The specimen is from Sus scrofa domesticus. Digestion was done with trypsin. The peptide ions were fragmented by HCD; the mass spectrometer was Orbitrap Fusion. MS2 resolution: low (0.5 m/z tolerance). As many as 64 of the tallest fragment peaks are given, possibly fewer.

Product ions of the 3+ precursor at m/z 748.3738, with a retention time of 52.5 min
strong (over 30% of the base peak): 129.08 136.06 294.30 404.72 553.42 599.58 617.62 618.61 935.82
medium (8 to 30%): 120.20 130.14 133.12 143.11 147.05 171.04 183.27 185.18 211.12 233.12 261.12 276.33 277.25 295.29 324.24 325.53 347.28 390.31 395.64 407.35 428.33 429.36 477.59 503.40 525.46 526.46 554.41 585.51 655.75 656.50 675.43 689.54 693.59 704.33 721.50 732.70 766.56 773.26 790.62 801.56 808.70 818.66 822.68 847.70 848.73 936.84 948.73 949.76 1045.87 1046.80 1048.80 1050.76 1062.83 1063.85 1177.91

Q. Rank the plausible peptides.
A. FKNDQANYSLNTDDPLIFK - 99%

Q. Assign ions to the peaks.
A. y2+ 294.30, y3+ 407.35, y4++ 261.12, y5+ 617.62, y6+ 732.70, y7+ 847.70, y8+ 948.73, y9+ 1062.83, y18++ 1048.80, b2+ 276.33, b7+ 818.66, y5-H2O+ 599.58, b7-NH3+ 801.56, a7+ 790.62, imm(F) 120.20, imm(Y) 136.06, y8+ iso1 949.76, y9+ iso1 1063.85

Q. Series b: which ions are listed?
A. b2 and b7.